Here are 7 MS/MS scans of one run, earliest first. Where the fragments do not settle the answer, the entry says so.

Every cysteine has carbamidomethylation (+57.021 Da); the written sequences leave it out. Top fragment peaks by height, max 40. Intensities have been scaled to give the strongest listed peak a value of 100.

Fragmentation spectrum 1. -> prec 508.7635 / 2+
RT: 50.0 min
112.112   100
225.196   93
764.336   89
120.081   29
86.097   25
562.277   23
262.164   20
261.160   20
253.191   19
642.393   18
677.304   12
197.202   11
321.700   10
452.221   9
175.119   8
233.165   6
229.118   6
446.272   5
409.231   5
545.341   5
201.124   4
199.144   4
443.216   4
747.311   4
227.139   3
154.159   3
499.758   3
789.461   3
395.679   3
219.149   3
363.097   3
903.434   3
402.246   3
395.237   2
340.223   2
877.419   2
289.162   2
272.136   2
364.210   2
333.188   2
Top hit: [Delta:H(2)C(2)]-ILSDCLNR
Posterior probability: 70%
Fragment ions: 86.097 immonium L/I | 112.112 a1 | 175.119 y1 | 201.124 int LS | 225.196 a2 | 253.191 b2 | 272.136 y2-NH3 | 289.162 y2 | 340.223 b3 | 363.097 int SDC | 402.246 y3 | 499.758 precursor-H2O^2+ | 562.277 y4 | 677.304 y5 | 747.311 y6-NH3 | 764.336 y6 | 877.419 y7

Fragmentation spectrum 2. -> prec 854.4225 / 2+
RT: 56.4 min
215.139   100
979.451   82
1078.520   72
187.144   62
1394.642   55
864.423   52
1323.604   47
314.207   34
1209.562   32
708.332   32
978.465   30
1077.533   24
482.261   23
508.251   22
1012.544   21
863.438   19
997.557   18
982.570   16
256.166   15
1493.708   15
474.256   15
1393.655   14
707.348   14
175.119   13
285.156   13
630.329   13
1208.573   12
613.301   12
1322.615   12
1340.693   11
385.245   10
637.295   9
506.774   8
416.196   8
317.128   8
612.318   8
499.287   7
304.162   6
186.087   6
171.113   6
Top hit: TLVANMVDGVAQ[Deamidated]GFER
Posterior probability: 99%
Calculated monoisotopic mass: 1706.8298 Da | Matched intensity: 76% | Backbone bonds with an ion: 12 of 15 | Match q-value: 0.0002 | Species: Synechocystis sp.
Fragment ions: 171.113 int VA | 175.119 y1 | 186.087 int AN | 187.144 a2 | 215.139 b2 | 285.156 int VAN | 304.162 y2 | 314.207 b3 | 317.128 int ANM | 385.245 b4 | 416.196 int VANM | 482.261 b5-NH3 | 499.287 b5 | 508.251 y4 | 612.318 b6-H2O | 613.301 b6-NH3 | 630.329 b6 | 637.295 y5 | 708.332 y6 | 864.423 y8 | 979.451 y9 | 1078.520 y10 | 1209.562 y11 | 1323.604 y12 | 1394.642 y13 | 1493.708 y14

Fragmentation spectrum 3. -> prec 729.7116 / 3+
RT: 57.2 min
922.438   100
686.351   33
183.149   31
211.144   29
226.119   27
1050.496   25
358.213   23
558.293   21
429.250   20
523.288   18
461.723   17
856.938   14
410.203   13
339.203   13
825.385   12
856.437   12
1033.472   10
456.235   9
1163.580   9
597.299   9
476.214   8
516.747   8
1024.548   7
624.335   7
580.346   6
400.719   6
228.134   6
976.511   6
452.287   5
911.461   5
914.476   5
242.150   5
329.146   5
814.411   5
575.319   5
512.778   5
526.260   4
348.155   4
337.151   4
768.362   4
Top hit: [Delta:H(2)C(2)]-ALFAEQPQLIQPGGNAYTSR
Posterior probability: 85%
Calculated monoisotopic mass: 2186.1120 Da | Matched intensity: 79% | Backbone bonds with an ion: 13 of 19 | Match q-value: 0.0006 | Species: Synechocystis sp.
Fragment ions: 183.149 a2 | 211.144 b2 | 226.119 int QP | 242.150 int QL | 329.146 int AEQ | 339.203 int PQL | 348.155 int FAE | 358.213 b3 | 429.250 b4 | 452.287 int PQLI | 461.723 y9^2+ | 476.214 int FAEQ | 516.747 y10-H2O^2+ | 526.260 y4 | 558.293 b5 | 580.346 int PQLIQ | 597.299 y5 | 686.351 b6 | 768.362 y7 | 825.385 y8 | 911.461 b8 | 922.438 y9 | 1024.548 b9 | 1033.472 y10-NH3 | 1050.496 y10 | 1163.580 y11

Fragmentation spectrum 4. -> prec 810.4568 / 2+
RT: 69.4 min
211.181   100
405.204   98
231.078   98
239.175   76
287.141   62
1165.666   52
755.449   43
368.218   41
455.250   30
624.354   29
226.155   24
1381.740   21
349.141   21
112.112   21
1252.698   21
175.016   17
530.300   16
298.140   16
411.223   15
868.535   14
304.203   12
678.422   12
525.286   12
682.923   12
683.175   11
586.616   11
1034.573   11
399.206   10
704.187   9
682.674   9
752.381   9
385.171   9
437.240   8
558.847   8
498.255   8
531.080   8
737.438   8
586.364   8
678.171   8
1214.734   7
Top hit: [Delta:H(2)C(2)]-VLESPAELPKPMAVI
Posterior probability: 40%
Fragment ions: 211.181 a2 | 226.155 int PK | 239.175 b2 | 298.140 int PAE | 368.218 b3 | 385.171 int ESPA | 399.206 int PMAV | 411.223 int PAEL | 437.240 b4-H2O | 455.250 b4 | 525.286 int PKPMA | 530.300 y5 | 624.354 int PKPMAV | 752.381 b7 | 755.449 y7 | 868.535 y8 | 1165.666 y11 | 1252.698 y12 | 1381.740 y13

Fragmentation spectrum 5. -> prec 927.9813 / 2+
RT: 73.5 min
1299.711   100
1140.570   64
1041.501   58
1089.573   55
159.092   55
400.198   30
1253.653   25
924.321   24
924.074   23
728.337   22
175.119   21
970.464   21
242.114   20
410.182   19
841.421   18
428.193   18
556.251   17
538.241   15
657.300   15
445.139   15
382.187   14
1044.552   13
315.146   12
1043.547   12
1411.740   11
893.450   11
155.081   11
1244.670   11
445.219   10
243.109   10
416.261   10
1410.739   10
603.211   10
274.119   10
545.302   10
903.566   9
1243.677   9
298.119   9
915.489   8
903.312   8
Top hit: [Delta:H(2)C(2)]-AGSWQPLPVFNWLADK
Posterior probability: 35%
Fragment ions: 155.081 b2 | 159.092 immonium W | 242.114 b3 | 400.198 a4 | 410.182 b4-H2O | 428.193 b4 | 538.241 b5-H2O | 556.251 b5 | 893.450 y7 | 1089.573 y9 | 1299.711 y11 | 1410.739 y12-NH3 | 1411.740 y12-NH3 M+1

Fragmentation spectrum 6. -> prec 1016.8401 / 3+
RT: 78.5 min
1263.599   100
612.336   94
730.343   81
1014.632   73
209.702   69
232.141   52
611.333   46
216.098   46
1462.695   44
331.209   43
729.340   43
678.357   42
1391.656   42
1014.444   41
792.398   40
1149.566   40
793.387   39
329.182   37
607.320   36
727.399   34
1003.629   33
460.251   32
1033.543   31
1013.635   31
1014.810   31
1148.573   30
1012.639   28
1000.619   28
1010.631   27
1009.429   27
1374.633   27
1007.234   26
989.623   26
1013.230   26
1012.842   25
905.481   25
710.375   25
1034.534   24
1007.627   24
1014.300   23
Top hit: TNLLDGLITAFANNQAQN[Deamidated]N[Deamidated]GALNAFEVGR
Posterior probability: 95%
Calculated monoisotopic mass: 3047.4948 Da | Matched intensity: 46% | Backbone bonds with an ion: 15 of 28 | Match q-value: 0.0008 | Species: Synechocystis sp.
Fragment ions: 216.098 b2 | 232.141 y2 | 329.182 b3 | 331.209 y3 | 460.251 y4 | 607.320 y5 | 678.357 y6 | 710.375 b7-NH3 | 727.399 b7 | 792.398 y7 | 905.481 y8 | 1033.543 y10 | 1148.573 y11 | 1149.566 y11 M+1 | 1263.599 y12 | 1374.633 y13-NH3 | 1391.656 y13 | 1462.695 y14

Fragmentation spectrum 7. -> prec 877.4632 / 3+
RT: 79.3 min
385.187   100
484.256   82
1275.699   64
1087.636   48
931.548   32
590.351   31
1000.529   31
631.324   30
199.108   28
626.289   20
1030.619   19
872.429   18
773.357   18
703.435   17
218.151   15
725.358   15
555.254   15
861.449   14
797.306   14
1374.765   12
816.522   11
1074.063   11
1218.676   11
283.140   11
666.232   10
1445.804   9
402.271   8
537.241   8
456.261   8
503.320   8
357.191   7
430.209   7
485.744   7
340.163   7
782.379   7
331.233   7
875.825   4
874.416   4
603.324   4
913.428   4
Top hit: [Delta:H(2)C(2)]-TAWVFPGQGSQAVGMGVDLLSTAIAK
Posterior probability: 90%
Calculated monoisotopic mass: 2629.3574 Da | Matched intensity: 81% | Backbone bonds with an ion: 18 of 25 | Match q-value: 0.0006 | Species: Synechocystis sp.
Fragment ions: 199.108 b2 | 218.151 y2 | 283.140 int PGQ | 331.233 y3 | 340.163 int PGQG | 357.191 a3 | 385.187 b3 | 402.271 y4 | 430.209 int FPGQ | 456.261 a4 | 484.256 b4 | 503.320 y5 | 555.254 int PGQGSQ | 590.351 y6 | 631.324 b5 | 703.435 y7 | 816.522 y8 | 931.548 y9 | 1000.529 y21^2+ | 1030.619 y10 | 1074.063 y22^2+ | 1087.636 y11 | 1218.676 y12 | 1275.699 y13 | 1374.765 y14 | 1445.804 y15

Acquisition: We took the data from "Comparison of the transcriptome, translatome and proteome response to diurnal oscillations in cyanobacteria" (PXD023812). Taxonomy: Synechocystis sp. PCC 6803 substr. GT-I. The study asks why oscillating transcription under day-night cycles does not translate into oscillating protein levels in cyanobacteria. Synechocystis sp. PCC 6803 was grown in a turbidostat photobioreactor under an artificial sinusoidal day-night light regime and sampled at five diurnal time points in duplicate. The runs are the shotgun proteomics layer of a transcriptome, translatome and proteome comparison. Sample details: strain: PCC 6803 substrain GT-I; material: cells; medium: BG-11; setting: turbidostat photobioreactor, artificial day-night light regime, 7% CO2. The protease used was trypsin. Setup: Q Exactive HF, HCD.